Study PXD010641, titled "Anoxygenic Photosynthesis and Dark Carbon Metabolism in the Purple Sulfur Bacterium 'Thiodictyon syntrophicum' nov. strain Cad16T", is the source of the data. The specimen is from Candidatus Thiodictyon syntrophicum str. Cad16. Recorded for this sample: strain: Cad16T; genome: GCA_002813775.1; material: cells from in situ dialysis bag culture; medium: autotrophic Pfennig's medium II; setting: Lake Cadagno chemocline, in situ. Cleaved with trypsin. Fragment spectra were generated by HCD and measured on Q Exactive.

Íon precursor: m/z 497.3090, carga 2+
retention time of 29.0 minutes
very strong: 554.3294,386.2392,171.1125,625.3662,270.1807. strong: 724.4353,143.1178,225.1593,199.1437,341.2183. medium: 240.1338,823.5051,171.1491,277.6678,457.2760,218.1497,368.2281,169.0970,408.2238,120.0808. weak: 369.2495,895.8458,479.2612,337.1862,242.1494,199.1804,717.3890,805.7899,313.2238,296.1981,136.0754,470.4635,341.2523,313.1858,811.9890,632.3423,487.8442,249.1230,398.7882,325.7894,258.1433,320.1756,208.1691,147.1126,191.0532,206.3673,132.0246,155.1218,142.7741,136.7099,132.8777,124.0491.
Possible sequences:
1. VAVVAPAPAAK [99%]
Mods: none; Chemical formula: C46H80N12O12; Error: +1.6 ppm; Backbone bonds with an ion: 8 of 10; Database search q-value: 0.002; Organism: Candidatus Thiodictyon; Measured neutral mass: 992.603 Da; Cleavage: one end was not made by the enzyme; Stretches of unproven order: V1-A2, P8-A9
Annotated peaks:
143.1178	a2
147.1126	y1
169.0970	internal AP
171.1125	b2
171.1491	internal VV-CO
199.1437	internal VV
218.1497	y2
240.1338	internal APA
270.1807	b3
277.6678	y6 2+
313.1858	y7 2+
337.1862	internal APAP
341.2183	internal AVVA
341.2523	a4
368.2281	y4-H2O
369.2495	b4
386.2392	y4
408.2238	internal PAPAA
457.2760	y5
554.3294	y6
625.3662	y7
724.4353	y8
823.5051	y9